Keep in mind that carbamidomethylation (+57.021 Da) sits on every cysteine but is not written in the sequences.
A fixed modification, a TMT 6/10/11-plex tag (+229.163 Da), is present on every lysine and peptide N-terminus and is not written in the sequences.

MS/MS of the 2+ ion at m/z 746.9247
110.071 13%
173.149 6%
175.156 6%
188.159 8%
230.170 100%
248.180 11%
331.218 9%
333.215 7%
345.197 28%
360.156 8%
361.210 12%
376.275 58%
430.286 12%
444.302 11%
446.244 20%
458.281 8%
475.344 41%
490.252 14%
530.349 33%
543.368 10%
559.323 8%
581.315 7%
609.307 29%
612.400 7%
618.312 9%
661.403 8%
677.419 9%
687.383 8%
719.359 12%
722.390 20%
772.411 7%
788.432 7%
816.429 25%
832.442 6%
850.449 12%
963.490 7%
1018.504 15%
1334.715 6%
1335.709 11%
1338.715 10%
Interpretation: MEQTIADVK
Estimated confidence: confident
Modifications: only the fixed ones
Molecular formula: C59[13C]8H115N13[15N]2O20S
Mass error: -1.6 ppm
Intensity explained: 44%
Observed mass: 1491.835 Da
Peak identities:
tag ion	230.170
a1	333.215
b1	361.210
y1	376.275
y2	475.344
b2	490.252
b3	618.312
y4	661.403
b4	719.359
b5	832.442
b7	1018.504

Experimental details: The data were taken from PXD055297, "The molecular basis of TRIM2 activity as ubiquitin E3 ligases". The study covers Homo sapiens and Mus musculus. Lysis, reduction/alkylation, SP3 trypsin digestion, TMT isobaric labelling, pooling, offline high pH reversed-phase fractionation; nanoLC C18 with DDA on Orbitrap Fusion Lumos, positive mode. Conditions of this sample: method: TMT isobaric labelling, high pH reversed-phase fractionation, nanoLC-MS/MS DDA; fraction: fraction 11. Proteins were cut into peptides with trypsin. Fragmentation type: HCD.